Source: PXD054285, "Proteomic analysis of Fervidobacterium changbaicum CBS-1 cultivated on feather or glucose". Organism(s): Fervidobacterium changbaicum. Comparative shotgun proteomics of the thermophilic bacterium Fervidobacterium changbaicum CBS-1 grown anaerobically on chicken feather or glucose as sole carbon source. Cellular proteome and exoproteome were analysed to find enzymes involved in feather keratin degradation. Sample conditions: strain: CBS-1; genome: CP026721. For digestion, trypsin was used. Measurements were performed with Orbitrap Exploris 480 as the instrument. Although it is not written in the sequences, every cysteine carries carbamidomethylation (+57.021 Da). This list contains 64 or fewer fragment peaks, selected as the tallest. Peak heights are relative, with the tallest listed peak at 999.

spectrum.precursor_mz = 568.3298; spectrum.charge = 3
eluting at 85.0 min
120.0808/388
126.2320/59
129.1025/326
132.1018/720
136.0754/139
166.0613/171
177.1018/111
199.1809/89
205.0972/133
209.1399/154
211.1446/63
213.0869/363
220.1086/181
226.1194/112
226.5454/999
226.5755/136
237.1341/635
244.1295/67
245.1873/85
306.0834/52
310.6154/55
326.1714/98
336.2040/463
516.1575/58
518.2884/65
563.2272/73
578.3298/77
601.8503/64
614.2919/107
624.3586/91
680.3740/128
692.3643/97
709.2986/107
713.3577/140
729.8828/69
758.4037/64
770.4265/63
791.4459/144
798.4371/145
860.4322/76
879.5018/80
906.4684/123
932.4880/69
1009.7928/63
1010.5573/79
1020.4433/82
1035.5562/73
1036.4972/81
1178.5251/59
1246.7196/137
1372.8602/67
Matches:
1. VHVIENVDKVIPDIL, 0.99
Formula: C78H131N19O23; Theoretical neutral mass: 1701.9665 Da; Error: +0.6 ppm; Intensity explained: 34%; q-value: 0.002; Organism: Fervidobacterium changbaicum; Peptide ends: one end was not made by the enzyme; Residues whose order the peaks leave open: V1-H2, I4-E5, K9-I11, P12-D13
Ion assignments:
120.0808/388 (n/a)
126.2320/59 (n/a)
129.1025/326 (n/a)
132.1018/720 (y1+)
136.0754/139 (n/a)
166.0613/171 (n/a)
177.1018/111 (n/a)
199.1809/89 (n/a)
205.0972/133 (n/a)
209.1399/154 (a2+)
211.1446/63 (n/a)
213.0869/363 (n/a)
220.1086/181 (n/a)
226.1194/112 (n/a)
226.5454/999 (n/a)
226.5755/136 (n/a)
237.1341/635 (b2+)
244.1295/67 (n/a)
245.1873/85 (y2+)
306.0834/52 (n/a)
310.6154/55 (n/a)
326.1714/98 (internal IPD)
336.2040/463 (b3+)
516.1575/58 (n/a)
518.2884/65 (n/a)
563.2272/73 (n/a)
578.3298/77 (b5+)
601.8503/64 (n/a)
614.2919/107 (n/a)
624.3586/91 (n/a)
680.3740/128 (n/a)
692.3643/97 (b6+)
709.2986/107 (n/a)
713.3577/140 (n/a)
729.8828/69 (n/a)
758.4037/64 (n/a)
770.4265/63 (n/a)
791.4459/144 (b7+)
798.4371/145 (n/a)
860.4322/76 (n/a)
879.5018/80 (n/a)
906.4684/123 (b8+)
932.4880/69 (n/a)
1009.7928/63 (n/a)
1010.5573/79 (n/a)
1020.4433/82 (n/a)
1035.5562/73 (n/a)
1036.4972/81 (n/a)
1178.5251/59 (n/a)
1246.7196/137 (b11+)
1372.8602/67 (n/a)